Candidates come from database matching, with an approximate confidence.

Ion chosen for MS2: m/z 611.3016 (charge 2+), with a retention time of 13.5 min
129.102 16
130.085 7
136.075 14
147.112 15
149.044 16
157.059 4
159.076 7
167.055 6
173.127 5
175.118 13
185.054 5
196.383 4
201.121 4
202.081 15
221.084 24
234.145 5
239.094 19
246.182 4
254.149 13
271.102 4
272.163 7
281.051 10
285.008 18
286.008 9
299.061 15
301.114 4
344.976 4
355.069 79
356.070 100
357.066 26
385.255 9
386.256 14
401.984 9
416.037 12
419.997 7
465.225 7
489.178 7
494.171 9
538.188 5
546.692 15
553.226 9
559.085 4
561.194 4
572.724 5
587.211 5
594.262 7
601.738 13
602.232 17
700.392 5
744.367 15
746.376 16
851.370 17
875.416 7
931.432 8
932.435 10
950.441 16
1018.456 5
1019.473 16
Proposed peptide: ASIVEQESSGSK
Confidence in the match: firm
Modified residues: none
Formula: C49H84N14O22
Theoretical neutral mass: 1220.5885 Da
Precursor error: +0.2 ppm
Cleavages seen: 8 of 11
Measured neutral mass: 1220.589 Da
Peaks accounted for:
- 851.370: y8
- 129.102: y1-18
- 950.441: y9
- 147.112: y1
- 254.149: b3-18
- 932.435: y9-18
- 931.432: b9
- 272.163: b3
- 594.262: y6
- 159.076: b2
- 130.085: y1-17
- 465.225: y5
- 234.145: y2

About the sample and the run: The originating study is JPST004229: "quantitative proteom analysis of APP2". Species: Arabidopsis thaliana. enzyme=trypsin. Which instrument and fragmentation? Orbitrap Exploris 480 and HCD.